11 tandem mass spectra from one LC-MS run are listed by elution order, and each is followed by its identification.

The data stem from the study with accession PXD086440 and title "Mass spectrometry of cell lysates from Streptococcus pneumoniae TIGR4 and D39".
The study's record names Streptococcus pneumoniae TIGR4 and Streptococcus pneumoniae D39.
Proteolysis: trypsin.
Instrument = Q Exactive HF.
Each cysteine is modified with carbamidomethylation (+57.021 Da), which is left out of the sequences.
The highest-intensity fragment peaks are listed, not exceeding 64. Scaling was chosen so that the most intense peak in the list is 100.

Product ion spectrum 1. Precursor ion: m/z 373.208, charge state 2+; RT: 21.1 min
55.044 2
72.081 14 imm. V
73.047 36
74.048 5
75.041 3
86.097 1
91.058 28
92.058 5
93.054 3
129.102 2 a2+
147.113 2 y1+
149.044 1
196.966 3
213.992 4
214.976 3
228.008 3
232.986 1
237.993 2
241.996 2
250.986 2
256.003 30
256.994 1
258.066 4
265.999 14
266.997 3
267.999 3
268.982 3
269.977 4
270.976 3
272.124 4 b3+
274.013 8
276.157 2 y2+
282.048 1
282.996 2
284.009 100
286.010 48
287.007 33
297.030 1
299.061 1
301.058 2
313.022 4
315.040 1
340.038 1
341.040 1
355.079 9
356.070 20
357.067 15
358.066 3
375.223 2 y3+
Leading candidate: VGDVVEK (probable, 90%)

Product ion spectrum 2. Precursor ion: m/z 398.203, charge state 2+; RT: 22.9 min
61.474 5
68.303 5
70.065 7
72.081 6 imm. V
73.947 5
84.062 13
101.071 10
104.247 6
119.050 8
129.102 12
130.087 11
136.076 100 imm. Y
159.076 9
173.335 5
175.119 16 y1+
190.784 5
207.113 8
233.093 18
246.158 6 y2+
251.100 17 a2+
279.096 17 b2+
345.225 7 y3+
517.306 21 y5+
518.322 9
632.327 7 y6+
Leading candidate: YDATVAR (secure, 99%)

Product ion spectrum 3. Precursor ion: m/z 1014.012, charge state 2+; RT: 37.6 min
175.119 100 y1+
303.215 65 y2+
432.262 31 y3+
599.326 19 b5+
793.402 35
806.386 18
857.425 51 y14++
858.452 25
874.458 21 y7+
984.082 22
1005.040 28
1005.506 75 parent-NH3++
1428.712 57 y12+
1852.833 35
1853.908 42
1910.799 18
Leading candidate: ALEERPAQEEGQKEEKR (probable, 90%)

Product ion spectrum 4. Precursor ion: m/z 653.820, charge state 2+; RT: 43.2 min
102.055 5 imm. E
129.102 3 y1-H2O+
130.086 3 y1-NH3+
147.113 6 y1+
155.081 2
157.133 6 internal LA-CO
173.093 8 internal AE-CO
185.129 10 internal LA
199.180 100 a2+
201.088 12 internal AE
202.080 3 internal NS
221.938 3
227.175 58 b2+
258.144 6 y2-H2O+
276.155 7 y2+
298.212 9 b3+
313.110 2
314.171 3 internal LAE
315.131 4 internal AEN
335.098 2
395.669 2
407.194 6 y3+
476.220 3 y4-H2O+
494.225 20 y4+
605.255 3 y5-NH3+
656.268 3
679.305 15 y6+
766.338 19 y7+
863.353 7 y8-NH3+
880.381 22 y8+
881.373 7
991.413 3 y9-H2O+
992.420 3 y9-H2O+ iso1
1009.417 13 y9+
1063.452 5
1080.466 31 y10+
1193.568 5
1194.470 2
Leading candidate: ILAENSGQSMEK (secure, 99%)

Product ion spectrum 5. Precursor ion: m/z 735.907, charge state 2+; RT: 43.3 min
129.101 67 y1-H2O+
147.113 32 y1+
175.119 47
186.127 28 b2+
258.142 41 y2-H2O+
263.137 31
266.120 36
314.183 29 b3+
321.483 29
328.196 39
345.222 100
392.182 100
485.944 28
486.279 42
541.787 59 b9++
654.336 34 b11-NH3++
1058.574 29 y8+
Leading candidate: KGQVIYQHQIEK (probable, 90%)

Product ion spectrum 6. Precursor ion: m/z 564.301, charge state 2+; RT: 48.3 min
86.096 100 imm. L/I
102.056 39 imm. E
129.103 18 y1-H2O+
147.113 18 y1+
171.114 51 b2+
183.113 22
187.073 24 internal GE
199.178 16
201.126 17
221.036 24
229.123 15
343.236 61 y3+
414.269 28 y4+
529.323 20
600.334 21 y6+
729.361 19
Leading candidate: LGEVEADAPVK (secure, 99%)

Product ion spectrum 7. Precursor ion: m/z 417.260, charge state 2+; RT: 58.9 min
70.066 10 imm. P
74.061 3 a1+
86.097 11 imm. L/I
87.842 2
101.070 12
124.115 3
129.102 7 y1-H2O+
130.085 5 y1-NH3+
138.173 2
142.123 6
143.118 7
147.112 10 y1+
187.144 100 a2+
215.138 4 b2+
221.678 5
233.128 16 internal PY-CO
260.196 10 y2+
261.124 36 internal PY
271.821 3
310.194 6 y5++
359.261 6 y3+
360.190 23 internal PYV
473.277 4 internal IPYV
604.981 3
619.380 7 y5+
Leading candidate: TIPYVLK (probable, 90%)

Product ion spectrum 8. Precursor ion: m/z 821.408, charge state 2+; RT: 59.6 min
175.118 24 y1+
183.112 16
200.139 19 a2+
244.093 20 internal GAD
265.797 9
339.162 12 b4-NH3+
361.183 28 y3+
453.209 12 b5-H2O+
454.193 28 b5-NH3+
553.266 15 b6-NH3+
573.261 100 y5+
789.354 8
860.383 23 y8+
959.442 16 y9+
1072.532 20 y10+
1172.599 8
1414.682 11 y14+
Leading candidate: QVGADVLVATDPDADR (probable, 90%)

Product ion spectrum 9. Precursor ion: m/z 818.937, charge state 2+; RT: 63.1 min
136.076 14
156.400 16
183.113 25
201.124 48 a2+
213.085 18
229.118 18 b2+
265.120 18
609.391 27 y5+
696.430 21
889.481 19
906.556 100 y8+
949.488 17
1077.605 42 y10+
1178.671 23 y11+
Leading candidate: EVETTGNPLSHAILR (probable, 90%)

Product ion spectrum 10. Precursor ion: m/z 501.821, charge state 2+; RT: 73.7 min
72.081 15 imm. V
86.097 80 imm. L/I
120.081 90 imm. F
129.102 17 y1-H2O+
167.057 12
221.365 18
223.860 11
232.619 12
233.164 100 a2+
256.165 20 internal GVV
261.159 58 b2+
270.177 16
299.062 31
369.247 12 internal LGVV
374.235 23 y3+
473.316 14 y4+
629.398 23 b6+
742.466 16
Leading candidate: LFLGVVLNK (probable, 90%)

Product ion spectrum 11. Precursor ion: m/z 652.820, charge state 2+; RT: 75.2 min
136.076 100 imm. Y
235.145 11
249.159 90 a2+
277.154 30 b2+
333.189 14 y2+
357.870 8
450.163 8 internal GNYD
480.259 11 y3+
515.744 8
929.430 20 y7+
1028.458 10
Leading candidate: LYVGNYDFWK (probable, 90%)